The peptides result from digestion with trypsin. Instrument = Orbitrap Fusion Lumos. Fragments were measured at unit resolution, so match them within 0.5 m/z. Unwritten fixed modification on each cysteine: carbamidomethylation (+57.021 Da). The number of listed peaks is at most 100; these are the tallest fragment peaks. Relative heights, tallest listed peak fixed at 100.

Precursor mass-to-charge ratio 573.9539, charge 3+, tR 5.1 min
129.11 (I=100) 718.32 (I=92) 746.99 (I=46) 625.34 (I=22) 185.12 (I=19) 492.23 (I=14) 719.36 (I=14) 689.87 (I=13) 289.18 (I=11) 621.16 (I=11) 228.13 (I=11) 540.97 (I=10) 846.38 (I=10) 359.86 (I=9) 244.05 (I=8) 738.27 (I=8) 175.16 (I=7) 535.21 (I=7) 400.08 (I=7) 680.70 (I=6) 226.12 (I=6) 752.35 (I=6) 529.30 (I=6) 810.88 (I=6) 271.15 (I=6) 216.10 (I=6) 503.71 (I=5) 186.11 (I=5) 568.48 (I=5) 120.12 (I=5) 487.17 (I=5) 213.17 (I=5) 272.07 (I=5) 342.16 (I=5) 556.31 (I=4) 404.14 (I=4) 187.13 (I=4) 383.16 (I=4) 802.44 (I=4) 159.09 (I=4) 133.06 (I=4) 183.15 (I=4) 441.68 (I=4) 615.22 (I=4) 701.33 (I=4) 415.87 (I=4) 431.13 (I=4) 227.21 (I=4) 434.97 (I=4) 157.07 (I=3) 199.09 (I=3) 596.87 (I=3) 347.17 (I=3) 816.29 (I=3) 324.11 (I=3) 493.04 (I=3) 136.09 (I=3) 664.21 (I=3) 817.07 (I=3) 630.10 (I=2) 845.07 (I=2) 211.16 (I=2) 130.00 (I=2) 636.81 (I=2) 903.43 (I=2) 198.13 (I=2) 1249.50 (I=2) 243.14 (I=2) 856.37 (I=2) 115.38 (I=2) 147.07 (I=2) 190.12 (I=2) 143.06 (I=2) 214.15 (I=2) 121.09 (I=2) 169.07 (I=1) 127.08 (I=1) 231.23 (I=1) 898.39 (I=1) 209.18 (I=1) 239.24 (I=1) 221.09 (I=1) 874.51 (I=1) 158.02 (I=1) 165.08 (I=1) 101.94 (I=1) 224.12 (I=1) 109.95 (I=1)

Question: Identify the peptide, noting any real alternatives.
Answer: VKNEGGECKPEGLFR 0.99

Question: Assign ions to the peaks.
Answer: y1 at 175.16, y4 at 492.23, y5 at 621.16, y6 at 718.32, y6++ at 359.86, y7 at 846.38, y8++ at 503.71, y10++ at 596.87, y11 at 1249.50, y11++ at 625.34, y12++ at 689.87, y13++ at 746.99, y14++ at 810.88, b2 at 228.13, b3 at 342.16, y1-H2O at 157.07, y6-NH3 at 701.33, b2-NH3 at 211.16, b3-H2O at 324.11, y13-NH3++ or y13-H2O++ at 738.27, imm(F) at 120.12, y4 M+1 at 493.04, y6 M+1 at 719.36

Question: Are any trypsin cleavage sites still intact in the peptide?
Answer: Yes; the enzyme missed 1, after K2.